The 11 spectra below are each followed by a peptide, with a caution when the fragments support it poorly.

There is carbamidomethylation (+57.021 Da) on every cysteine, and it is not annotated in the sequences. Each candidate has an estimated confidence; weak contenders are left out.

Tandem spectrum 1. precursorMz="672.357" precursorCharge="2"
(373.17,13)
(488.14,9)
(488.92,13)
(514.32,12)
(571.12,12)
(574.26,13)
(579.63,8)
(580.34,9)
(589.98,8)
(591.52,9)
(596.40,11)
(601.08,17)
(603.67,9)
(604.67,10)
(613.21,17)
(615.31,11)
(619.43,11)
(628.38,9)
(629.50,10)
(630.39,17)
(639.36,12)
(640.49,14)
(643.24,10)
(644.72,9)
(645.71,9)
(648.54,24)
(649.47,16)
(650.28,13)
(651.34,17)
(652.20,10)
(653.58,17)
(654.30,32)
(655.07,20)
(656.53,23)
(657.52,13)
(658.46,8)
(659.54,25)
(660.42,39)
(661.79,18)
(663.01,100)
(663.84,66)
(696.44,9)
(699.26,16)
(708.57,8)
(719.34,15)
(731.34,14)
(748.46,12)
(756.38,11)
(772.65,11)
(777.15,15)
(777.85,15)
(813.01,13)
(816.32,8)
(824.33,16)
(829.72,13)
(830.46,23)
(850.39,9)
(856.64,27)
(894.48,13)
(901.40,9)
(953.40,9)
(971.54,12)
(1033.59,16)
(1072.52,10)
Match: GQQSLVTWATPR
Confidence: likely, 80%
Marked peaks:
(373.17,13) y3
(488.14,9) unassigned
(488.92,13) unassigned
(514.32,12) b5
(571.12,12) unassigned
(574.26,13) unassigned
(579.63,8) unassigned
(580.34,9) unassigned
(589.98,8) unassigned
(591.52,9) unassigned
(596.40,11) unassigned
(601.08,17) unassigned
(603.67,9) unassigned
(604.67,10) unassigned
(613.21,17) b6 or y5-17
(615.31,11) unassigned
(619.43,11) unassigned
(628.38,9) unassigned
(629.50,10) unassigned
(630.39,17) y5
(639.36,12) unassigned
(640.49,14) unassigned
(643.24,10) unassigned
(644.72,9) unassigned
(645.71,9) unassigned
(648.54,24) unassigned
(649.47,16) unassigned
(650.28,13) unassigned
(651.34,17) unassigned
(652.20,10) unassigned
(653.58,17) unassigned
(654.30,32) unassigned
(655.07,20) unassigned
(656.53,23) unassigned
(657.52,13) unassigned
(658.46,8) unassigned
(659.54,25) unassigned
(660.42,39) unassigned
(661.79,18) unassigned
(663.01,100) parent-18^2
(663.84,66) unassigned
(696.44,9) b7-18
(699.26,16) unassigned
(708.57,8) unassigned
(719.34,15) unassigned
(731.34,14) y6
(748.46,12) unassigned
(756.38,11) unassigned
(772.65,11) unassigned
(777.15,15) unassigned
(777.85,15) unassigned
(813.01,13) unassigned
(816.32,8) unassigned
(824.33,16) unassigned
(829.72,13) unassigned
(830.46,23) y7
(850.39,9) unassigned
(856.64,27) unassigned
(894.48,13) unassigned
(901.40,9) unassigned
(953.40,9) b9-18
(971.54,12) b9
(1033.59,16) unassigned
(1072.52,10) b10

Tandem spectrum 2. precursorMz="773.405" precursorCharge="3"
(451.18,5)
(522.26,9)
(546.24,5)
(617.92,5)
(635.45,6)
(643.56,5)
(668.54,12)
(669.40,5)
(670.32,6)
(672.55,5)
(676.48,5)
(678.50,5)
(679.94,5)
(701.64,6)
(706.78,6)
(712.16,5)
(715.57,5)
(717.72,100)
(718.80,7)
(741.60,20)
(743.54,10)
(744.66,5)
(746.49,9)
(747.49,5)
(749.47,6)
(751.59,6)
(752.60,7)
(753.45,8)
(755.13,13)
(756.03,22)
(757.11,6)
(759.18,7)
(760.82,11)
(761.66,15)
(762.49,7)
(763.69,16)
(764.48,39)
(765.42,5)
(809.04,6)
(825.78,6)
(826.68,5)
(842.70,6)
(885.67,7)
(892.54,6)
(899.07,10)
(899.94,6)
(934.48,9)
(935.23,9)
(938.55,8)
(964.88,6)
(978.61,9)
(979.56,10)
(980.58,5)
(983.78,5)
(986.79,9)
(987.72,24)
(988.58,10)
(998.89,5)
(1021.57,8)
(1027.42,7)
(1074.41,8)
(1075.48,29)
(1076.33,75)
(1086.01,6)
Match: KVDILVPAMGESVSEGAIAEFR
Confidence: very likely, 95%
Marked peaks:
(451.18,5) y3
(522.26,9) y4
(546.24,5) unassigned
(617.92,5) unassigned
(635.45,6) y5
(643.56,5) unassigned
(668.54,12) b6
(669.40,5) b6 isotope
(670.32,6) unassigned
(672.55,5) unassigned
(676.48,5) y13^2
(678.50,5) unassigned
(679.94,5) unassigned
(701.64,6) unassigned
(706.78,6) unassigned
(712.16,5) unassigned
(715.57,5) unassigned
(717.72,100) unassigned
(718.80,7) unassigned
(741.60,20) unassigned
(743.54,10) unassigned
(744.66,5) unassigned
(746.49,9) y7-17
(747.49,5) unassigned
(749.47,6) unassigned
(751.59,6) unassigned
(752.60,7) unassigned
(753.45,8) unassigned
(755.13,13) unassigned
(756.03,22) unassigned
(757.11,6) unassigned
(759.18,7) unassigned
(760.82,11) unassigned
(761.66,15) unassigned
(762.49,7) unassigned
(763.69,16) y7
(764.48,39) unassigned
(765.42,5) unassigned
(809.04,6) unassigned
(825.78,6) unassigned
(826.68,5) unassigned
(842.70,6) b17^2
(885.67,7) unassigned
(892.54,6) y8
(899.07,10) b18^2
(899.94,6) unassigned
(934.48,9) b19^2
(935.23,9) unassigned
(938.55,8) unassigned
(964.88,6) unassigned
(978.61,9) unassigned
(979.56,10) y9
(980.58,5) y9 isotope
(983.78,5) unassigned
(986.79,9) unassigned
(987.72,24) unassigned
(988.58,10) unassigned
(998.89,5) unassigned
(1021.57,8) unassigned
(1027.42,7) unassigned
(1074.41,8) unassigned
(1075.48,29) unassigned
(1076.33,75) unassigned
(1086.01,6) unassigned

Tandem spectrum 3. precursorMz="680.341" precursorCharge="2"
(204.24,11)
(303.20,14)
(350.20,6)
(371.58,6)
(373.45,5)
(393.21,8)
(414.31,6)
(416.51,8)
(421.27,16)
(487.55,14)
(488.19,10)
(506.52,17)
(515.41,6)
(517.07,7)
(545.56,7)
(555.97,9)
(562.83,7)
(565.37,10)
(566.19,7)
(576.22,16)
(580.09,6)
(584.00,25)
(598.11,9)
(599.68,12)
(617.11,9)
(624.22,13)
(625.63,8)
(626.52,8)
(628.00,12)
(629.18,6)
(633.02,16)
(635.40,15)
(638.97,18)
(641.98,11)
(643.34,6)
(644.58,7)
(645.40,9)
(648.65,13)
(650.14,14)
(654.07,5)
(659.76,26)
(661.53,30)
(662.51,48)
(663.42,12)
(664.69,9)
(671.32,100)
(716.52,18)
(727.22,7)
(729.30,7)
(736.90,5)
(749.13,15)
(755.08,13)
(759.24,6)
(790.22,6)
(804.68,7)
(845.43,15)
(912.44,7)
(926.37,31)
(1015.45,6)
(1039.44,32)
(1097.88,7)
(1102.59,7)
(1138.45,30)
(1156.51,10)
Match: EQEQETQAIVGK
Confidence: very likely, 95%
Marked peaks:
(204.24,11) y2
(303.20,14) y3
(350.20,6) unassigned
(371.58,6) unassigned
(373.45,5) unassigned
(393.21,8) unassigned
(414.31,6) unassigned
(416.51,8) y4
(421.27,16) unassigned
(487.55,14) y5 or y9^2
(488.19,10) unassigned
(506.52,17) unassigned
(515.41,6) b4
(517.07,7) unassigned
(545.56,7) unassigned
(555.97,9) unassigned
(562.83,7) unassigned
(565.37,10) unassigned
(566.19,7) unassigned
(576.22,16) unassigned
(580.09,6) unassigned
(584.00,25) unassigned
(598.11,9) unassigned
(599.68,12) unassigned
(617.11,9) unassigned
(624.22,13) unassigned
(625.63,8) unassigned
(626.52,8) unassigned
(628.00,12) unassigned
(629.18,6) unassigned
(633.02,16) unassigned
(635.40,15) unassigned
(638.97,18) unassigned
(641.98,11) unassigned
(643.34,6) unassigned
(644.58,7) unassigned
(645.40,9) unassigned
(648.65,13) unassigned
(650.14,14) unassigned
(654.07,5) unassigned
(659.76,26) unassigned
(661.53,30) unassigned
(662.51,48) unassigned
(663.42,12) unassigned
(664.69,9) unassigned
(671.32,100) parent-18^2
(716.52,18) y7
(727.22,7) b6-18
(729.30,7) unassigned
(736.90,5) unassigned
(749.13,15) unassigned
(755.08,13) unassigned
(759.24,6) unassigned
(790.22,6) unassigned
(804.68,7) unassigned
(845.43,15) y8
(912.44,7) unassigned
(926.37,31) b8-18
(1015.45,6) unassigned
(1039.44,32) b9-18
(1097.88,7) unassigned
(1102.59,7) y10
(1138.45,30) b10-18
(1156.51,10) b10

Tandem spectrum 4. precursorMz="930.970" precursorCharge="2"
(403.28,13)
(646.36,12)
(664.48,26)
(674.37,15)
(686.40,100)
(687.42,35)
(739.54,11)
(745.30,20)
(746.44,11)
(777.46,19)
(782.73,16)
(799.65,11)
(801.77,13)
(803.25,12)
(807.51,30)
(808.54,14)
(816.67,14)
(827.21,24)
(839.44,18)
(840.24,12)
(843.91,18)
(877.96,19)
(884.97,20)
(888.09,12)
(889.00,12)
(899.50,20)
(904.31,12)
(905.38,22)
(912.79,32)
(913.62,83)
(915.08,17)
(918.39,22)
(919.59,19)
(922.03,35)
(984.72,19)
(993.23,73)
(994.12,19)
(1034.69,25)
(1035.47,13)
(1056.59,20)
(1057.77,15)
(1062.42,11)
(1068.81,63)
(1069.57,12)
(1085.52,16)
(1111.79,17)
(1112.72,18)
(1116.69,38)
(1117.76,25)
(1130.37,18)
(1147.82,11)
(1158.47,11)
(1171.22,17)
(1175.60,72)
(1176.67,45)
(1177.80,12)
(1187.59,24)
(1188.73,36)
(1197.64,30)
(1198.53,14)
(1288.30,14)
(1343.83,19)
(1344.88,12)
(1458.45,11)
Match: DIIEDQIEQLNFDIR
Confidence: likely, 75%
Marked peaks:
(403.28,13) y3
(646.36,12) y5-18
(664.48,26) y5
(674.37,15) unassigned
(686.40,100) a6
(687.42,35) unassigned
(739.54,11) unassigned
(745.30,20) unassigned
(746.44,11) unassigned
(777.46,19) y6
(782.73,16) unassigned
(799.65,11) unassigned
(801.77,13) unassigned
(803.25,12) unassigned
(807.51,30) unassigned
(808.54,14) unassigned
(816.67,14) unassigned
(827.21,24) unassigned
(839.44,18) unassigned
(840.24,12) unassigned
(843.91,18) unassigned
(877.96,19) unassigned
(884.97,20) unassigned
(888.09,12) unassigned
(889.00,12) unassigned
(899.50,20) unassigned
(904.31,12) unassigned
(905.38,22) y7
(912.79,32) unassigned
(913.62,83) unassigned
(915.08,17) unassigned
(918.39,22) unassigned
(919.59,19) unassigned
(922.03,35) parent-18^2
(984.72,19) unassigned
(993.23,73) unassigned
(994.12,19) unassigned
(1034.69,25) y8
(1035.47,13) unassigned
(1056.59,20) unassigned
(1057.77,15) unassigned
(1062.42,11) unassigned
(1068.81,63) unassigned
(1069.57,12) unassigned
(1085.52,16) unassigned
(1111.79,17) unassigned
(1112.72,18) unassigned
(1116.69,38) unassigned
(1117.76,25) unassigned
(1130.37,18) unassigned
(1147.82,11) y9
(1158.47,11) unassigned
(1171.22,17) unassigned
(1175.60,72) unassigned
(1176.67,45) unassigned
(1177.80,12) unassigned
(1187.59,24) unassigned
(1188.73,36) unassigned
(1197.64,30) b10
(1198.53,14) b10 isotope
(1288.30,14) unassigned
(1343.83,19) unassigned
(1344.88,12) unassigned
(1458.45,11) unassigned

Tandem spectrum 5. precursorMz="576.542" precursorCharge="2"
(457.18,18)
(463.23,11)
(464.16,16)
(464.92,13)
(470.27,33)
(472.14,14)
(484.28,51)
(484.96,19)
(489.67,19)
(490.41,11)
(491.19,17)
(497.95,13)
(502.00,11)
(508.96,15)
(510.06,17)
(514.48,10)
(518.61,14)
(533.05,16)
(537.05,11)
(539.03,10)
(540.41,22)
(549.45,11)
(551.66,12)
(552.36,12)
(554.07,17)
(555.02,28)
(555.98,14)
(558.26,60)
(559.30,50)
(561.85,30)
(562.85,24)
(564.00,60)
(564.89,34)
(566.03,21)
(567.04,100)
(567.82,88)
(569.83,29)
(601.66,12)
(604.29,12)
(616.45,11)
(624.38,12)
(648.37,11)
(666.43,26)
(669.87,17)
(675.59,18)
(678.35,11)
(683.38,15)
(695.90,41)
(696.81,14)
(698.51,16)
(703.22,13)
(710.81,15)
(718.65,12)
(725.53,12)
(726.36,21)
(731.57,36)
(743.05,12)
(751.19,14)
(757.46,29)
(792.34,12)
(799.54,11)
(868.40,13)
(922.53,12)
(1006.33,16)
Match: no reliable match

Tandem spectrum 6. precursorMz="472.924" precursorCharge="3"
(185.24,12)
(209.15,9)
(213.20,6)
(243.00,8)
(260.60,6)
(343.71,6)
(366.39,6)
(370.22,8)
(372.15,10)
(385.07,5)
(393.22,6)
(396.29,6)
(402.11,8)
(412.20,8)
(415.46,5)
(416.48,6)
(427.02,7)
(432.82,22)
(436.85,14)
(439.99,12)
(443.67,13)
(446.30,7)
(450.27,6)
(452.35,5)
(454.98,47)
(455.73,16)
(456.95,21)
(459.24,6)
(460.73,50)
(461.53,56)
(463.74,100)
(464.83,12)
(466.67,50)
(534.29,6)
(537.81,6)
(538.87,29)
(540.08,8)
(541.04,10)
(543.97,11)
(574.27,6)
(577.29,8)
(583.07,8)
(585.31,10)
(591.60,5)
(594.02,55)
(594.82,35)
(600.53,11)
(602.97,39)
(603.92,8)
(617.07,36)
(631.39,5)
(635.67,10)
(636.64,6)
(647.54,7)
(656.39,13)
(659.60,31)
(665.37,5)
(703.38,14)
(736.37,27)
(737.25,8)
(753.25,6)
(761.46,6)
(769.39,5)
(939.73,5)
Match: VIQHHVENELAK
Confidence: near certain, 98%
Marked peaks:
(185.24,12) a2
(209.15,9) unassigned
(213.20,6) b2
(243.00,8) unassigned
(260.60,6) unassigned
(343.71,6) unassigned
(366.39,6) unassigned
(370.22,8) unassigned
(372.15,10) unassigned
(385.07,5) unassigned
(393.22,6) unassigned
(396.29,6) unassigned
(402.11,8) unassigned
(412.20,8) unassigned
(415.46,5) unassigned
(416.48,6) unassigned
(427.02,7) unassigned
(432.82,22) unassigned
(436.85,14) unassigned
(439.99,12) y11^3
(443.67,13) unassigned
(446.30,7) unassigned
(450.27,6) unassigned
(452.35,5) unassigned
(454.98,47) unassigned
(455.73,16) unassigned
(456.95,21) unassigned
(459.24,6) unassigned
(460.73,50) unassigned
(461.53,56) unassigned
(463.74,100) unassigned
(464.83,12) unassigned
(466.67,50) unassigned
(534.29,6) unassigned
(537.81,6) unassigned
(538.87,29) y9^2
(540.08,8) unassigned
(541.04,10) unassigned
(543.97,11) b9^2
(574.27,6) y5
(577.29,8) unassigned
(583.07,8) unassigned
(585.31,10) unassigned
(591.60,5) unassigned
(594.02,55) unassigned
(594.82,35) unassigned
(600.53,11) b10^2
(602.97,39) y10^2
(603.92,8) unassigned
(617.07,36) unassigned
(631.39,5) unassigned
(635.67,10) b11^2
(636.64,6) unassigned
(647.54,7) unassigned
(656.39,13) unassigned
(659.60,31) y11^2
(665.37,5) unassigned
(703.38,14) y6
(736.37,27) unassigned
(737.25,8) unassigned
(753.25,6) unassigned
(761.46,6) unassigned
(769.39,5) unassigned
(939.73,5) unassigned

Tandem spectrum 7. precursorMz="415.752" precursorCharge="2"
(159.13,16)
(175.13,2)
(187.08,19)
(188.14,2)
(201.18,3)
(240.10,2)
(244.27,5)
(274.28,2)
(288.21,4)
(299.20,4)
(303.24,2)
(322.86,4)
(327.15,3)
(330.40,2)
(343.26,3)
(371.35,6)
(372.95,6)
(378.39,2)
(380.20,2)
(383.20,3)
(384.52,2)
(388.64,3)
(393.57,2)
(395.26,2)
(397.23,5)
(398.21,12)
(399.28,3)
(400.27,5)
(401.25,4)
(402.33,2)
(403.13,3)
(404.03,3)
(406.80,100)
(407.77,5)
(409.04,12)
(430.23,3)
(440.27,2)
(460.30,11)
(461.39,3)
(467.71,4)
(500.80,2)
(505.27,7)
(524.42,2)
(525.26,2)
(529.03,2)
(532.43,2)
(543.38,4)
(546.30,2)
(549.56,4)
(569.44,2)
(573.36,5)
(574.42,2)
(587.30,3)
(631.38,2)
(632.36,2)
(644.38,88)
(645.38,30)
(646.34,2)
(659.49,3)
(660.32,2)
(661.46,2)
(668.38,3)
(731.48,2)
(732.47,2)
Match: SVTLSVPK
Confidence: likely, 75%
Marked peaks:
(159.13,16) a2
(175.13,2) unassigned
(187.08,19) b2
(188.14,2) unassigned
(201.18,3) unassigned
(240.10,2) unassigned
(244.27,5) y2
(274.28,2) unassigned
(288.21,4) b3
(299.20,4) unassigned
(303.24,2) unassigned
(322.86,4) unassigned
(327.15,3) unassigned
(330.40,2) unassigned
(343.26,3) y3
(371.35,6) unassigned
(372.95,6) unassigned
(378.39,2) unassigned
(380.20,2) unassigned
(383.20,3) b4-18
(384.52,2) unassigned
(388.64,3) unassigned
(393.57,2) unassigned
(395.26,2) unassigned
(397.23,5) unassigned
(398.21,12) unassigned
(399.28,3) unassigned
(400.27,5) unassigned
(401.25,4) b4
(402.33,2) unassigned
(403.13,3) unassigned
(404.03,3) unassigned
(406.80,100) parent-18^2
(407.77,5) unassigned
(409.04,12) unassigned
(430.23,3) y4
(440.27,2) unassigned
(460.30,11) a5
(461.39,3) unassigned
(467.71,4) unassigned
(500.80,2) unassigned
(505.27,7) unassigned
(524.42,2) unassigned
(525.26,2) unassigned
(529.03,2) unassigned
(532.43,2) unassigned
(543.38,4) y5
(546.30,2) unassigned
(549.56,4) unassigned
(569.44,2) unassigned
(573.36,5) unassigned
(574.42,2) unassigned
(587.30,3) b6
(631.38,2) unassigned
(632.36,2) unassigned
(644.38,88) y6
(645.38,30) y6 isotope
(646.34,2) unassigned
(659.49,3) unassigned
(660.32,2) unassigned
(661.46,2) unassigned
(668.38,3) unassigned
(731.48,2) unassigned
(732.47,2) unassigned

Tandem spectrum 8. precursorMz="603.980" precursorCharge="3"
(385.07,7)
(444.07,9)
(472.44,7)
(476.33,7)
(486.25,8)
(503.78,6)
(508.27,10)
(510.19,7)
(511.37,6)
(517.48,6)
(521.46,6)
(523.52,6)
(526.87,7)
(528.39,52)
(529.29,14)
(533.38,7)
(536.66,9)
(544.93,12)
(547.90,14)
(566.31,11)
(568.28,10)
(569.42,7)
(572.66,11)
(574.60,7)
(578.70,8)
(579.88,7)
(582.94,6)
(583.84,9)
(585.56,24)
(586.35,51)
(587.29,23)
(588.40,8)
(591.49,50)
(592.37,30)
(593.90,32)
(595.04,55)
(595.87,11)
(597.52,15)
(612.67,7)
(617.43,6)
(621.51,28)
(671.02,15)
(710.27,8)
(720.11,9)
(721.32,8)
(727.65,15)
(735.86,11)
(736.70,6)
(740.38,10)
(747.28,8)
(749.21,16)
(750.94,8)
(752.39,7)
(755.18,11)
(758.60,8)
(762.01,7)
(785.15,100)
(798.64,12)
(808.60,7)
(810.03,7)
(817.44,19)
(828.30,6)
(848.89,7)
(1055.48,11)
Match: IKDIVWPGTHDSATNR
Confidence: very likely, 85%
Marked peaks:
(385.07,7) unassigned
(444.07,9) y4-17
(472.44,7) unassigned
(476.33,7) unassigned
(486.25,8) unassigned
(503.78,6) unassigned
(508.27,10) unassigned
(510.19,7) unassigned
(511.37,6) unassigned
(517.48,6) unassigned
(521.46,6) unassigned
(523.52,6) unassigned
(526.87,7) unassigned
(528.39,52) y10^2
(529.29,14) unassigned
(533.38,7) unassigned
(536.66,9) unassigned
(544.93,12) unassigned
(547.90,14) y5
(566.31,11) y15^3
(568.28,10) unassigned
(569.42,7) unassigned
(572.66,11) unassigned
(574.60,7) unassigned
(578.70,8) unassigned
(579.88,7) unassigned
(582.94,6) unassigned
(583.84,9) unassigned
(585.56,24) unassigned
(586.35,51) unassigned
(587.29,23) unassigned
(588.40,8) unassigned
(591.49,50) unassigned
(592.37,30) unassigned
(593.90,32) unassigned
(595.04,55) unassigned
(595.87,11) unassigned
(597.52,15) unassigned
(612.67,7) unassigned
(617.43,6) unassigned
(621.51,28) y11^2
(671.02,15) y12^2
(710.27,8) unassigned
(720.11,9) unassigned
(721.32,8) unassigned
(727.65,15) y13^2
(735.86,11) unassigned
(736.70,6) unassigned
(740.38,10) unassigned
(747.28,8) unassigned
(749.21,16) unassigned
(750.94,8) unassigned
(752.39,7) unassigned
(755.18,11) b6
(758.60,8) unassigned
(762.01,7) unassigned
(785.15,100) y14^2
(798.64,12) unassigned
(808.60,7) unassigned
(810.03,7) unassigned
(817.44,19) unassigned
(828.30,6) unassigned
(848.89,7) y15^2
(1055.48,11) y10

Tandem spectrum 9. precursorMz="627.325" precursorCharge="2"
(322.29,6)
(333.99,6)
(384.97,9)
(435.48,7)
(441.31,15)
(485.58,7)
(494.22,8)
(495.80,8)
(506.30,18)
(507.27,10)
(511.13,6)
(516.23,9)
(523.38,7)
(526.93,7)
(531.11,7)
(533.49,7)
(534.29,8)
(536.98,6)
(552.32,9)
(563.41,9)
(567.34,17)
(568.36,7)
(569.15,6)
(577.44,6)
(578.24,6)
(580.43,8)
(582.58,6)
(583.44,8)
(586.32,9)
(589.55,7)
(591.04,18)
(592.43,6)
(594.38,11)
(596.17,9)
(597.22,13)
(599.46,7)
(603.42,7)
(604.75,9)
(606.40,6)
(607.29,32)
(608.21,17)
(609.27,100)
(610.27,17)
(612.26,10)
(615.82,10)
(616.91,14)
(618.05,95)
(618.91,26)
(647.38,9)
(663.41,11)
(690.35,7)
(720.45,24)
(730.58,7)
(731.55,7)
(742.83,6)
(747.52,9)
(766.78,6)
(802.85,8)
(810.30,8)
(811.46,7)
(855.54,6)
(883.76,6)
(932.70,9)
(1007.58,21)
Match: unknown

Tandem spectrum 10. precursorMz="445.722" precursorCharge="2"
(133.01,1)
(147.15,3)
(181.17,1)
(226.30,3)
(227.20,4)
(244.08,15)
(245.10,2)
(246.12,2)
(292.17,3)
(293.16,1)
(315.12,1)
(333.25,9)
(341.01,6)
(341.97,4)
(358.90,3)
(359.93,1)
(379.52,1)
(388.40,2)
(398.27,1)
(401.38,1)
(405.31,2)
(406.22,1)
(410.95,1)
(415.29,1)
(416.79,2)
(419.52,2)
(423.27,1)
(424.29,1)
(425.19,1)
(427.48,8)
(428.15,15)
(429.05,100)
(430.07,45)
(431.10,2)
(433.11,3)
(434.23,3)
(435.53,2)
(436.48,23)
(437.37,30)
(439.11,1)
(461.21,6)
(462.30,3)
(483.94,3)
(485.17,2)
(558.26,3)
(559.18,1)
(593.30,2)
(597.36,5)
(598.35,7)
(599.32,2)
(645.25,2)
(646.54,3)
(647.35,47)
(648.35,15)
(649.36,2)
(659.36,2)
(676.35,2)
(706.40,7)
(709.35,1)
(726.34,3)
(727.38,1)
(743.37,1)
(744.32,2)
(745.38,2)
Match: DQWQSVK
Confidence: very likely, 90%
Marked peaks:
(133.01,1) unassigned
(147.15,3) y1
(181.17,1) unassigned
(226.30,3) unassigned
(227.20,4) b2-17
(244.08,15) b2
(245.10,2) unassigned
(246.12,2) unassigned
(292.17,3) unassigned
(293.16,1) unassigned
(315.12,1) unassigned
(333.25,9) y3
(341.01,6) unassigned
(341.97,4) unassigned
(358.90,3) unassigned
(359.93,1) unassigned
(379.52,1) unassigned
(388.40,2) unassigned
(398.27,1) unassigned
(401.38,1) unassigned
(405.31,2) unassigned
(406.22,1) unassigned
(410.95,1) unassigned
(415.29,1) unassigned
(416.79,2) unassigned
(419.52,2) unassigned
(423.27,1) unassigned
(424.29,1) unassigned
(425.19,1) unassigned
(427.48,8) unassigned
(428.15,15) unassigned
(429.05,100) unassigned
(430.07,45) unassigned
(431.10,2) unassigned
(433.11,3) unassigned
(434.23,3) unassigned
(435.53,2) unassigned
(436.48,23) parent-18^2
(437.37,30) unassigned
(439.11,1) unassigned
(461.21,6) y4
(462.30,3) unassigned
(483.94,3) unassigned
(485.17,2) unassigned
(558.26,3) b4
(559.18,1) b4 isotope
(593.30,2) unassigned
(597.36,5) unassigned
(598.35,7) unassigned
(599.32,2) unassigned
(645.25,2) unassigned
(646.54,3) unassigned
(647.35,47) y5
(648.35,15) y5 isotope
(649.36,2) unassigned
(659.36,2) unassigned
(676.35,2) unassigned
(706.40,7) unassigned
(709.35,1) unassigned
(726.34,3) b6-18
(727.38,1) unassigned
(743.37,1) unassigned
(744.32,2) b6
(745.38,2) unassigned

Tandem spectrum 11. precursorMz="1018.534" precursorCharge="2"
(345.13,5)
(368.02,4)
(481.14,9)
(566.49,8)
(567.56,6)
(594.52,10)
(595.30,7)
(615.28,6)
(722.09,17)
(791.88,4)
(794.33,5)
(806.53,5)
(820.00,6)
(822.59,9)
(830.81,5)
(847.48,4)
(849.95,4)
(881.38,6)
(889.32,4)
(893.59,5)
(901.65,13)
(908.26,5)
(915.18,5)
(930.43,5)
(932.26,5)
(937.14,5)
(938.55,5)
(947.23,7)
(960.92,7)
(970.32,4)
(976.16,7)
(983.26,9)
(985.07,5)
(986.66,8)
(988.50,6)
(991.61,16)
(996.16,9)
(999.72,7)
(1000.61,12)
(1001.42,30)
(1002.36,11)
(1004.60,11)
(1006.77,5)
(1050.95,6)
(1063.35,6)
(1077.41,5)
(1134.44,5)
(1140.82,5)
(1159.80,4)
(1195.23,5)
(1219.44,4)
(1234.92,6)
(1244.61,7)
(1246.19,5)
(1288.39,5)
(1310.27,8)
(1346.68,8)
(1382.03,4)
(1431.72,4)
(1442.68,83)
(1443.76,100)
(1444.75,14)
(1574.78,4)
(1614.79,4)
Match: YIFGIPGEENLDLLDSLK
Confidence: likely, 80%
Marked peaks:
(345.13,5) unassigned
(368.02,4) unassigned
(481.14,9) b4
(566.49,8) unassigned
(567.56,6) unassigned
(594.52,10) b5
(595.30,7) unassigned
(615.28,6) unassigned
(722.09,17) y13^2
(791.88,4) unassigned
(794.33,5) unassigned
(806.53,5) unassigned
(820.00,6) unassigned
(822.59,9) unassigned
(830.81,5) unassigned
(847.48,4) unassigned
(849.95,4) unassigned
(881.38,6) unassigned
(889.32,4) unassigned
(893.59,5) unassigned
(901.65,13) unassigned
(908.26,5) unassigned
(915.18,5) unassigned
(930.43,5) unassigned
(932.26,5) unassigned
(937.14,5) y17^2
(938.55,5) unassigned
(947.23,7) unassigned
(960.92,7) unassigned
(970.32,4) unassigned
(976.16,7) unassigned
(983.26,9) unassigned
(985.07,5) unassigned
(986.66,8) unassigned
(988.50,6) b9-18
(991.61,16) unassigned
(996.16,9) unassigned
(999.72,7) unassigned
(1000.61,12) unassigned
(1001.42,30) unassigned
(1002.36,11) unassigned
(1004.60,11) unassigned
(1006.77,5) unassigned
(1050.95,6) unassigned
(1063.35,6) unassigned
(1077.41,5) unassigned
(1134.44,5) unassigned
(1140.82,5) unassigned
(1159.80,4) unassigned
(1195.23,5) unassigned
(1219.44,4) unassigned
(1234.92,6) unassigned
(1244.61,7) unassigned
(1246.19,5) unassigned
(1288.39,5) unassigned
(1310.27,8) unassigned
(1346.68,8) unassigned
(1382.03,4) unassigned
(1431.72,4) unassigned
(1442.68,83) y13
(1443.76,100) b13-18
(1444.75,14) unassigned
(1574.78,4) b14
(1614.79,4) unassigned

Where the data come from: The sample was obtained from Ceratopteris richardii. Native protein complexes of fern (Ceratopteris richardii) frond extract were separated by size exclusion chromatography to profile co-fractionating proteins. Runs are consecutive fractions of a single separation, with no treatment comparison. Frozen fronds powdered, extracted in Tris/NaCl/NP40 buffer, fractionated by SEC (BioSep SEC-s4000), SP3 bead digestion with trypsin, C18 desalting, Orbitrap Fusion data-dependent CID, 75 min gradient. The protease used was trypsin. Measurements were performed with Orbitrap Fusion as the instrument. The fragment scans are low resolution (about ±0.5 m/z).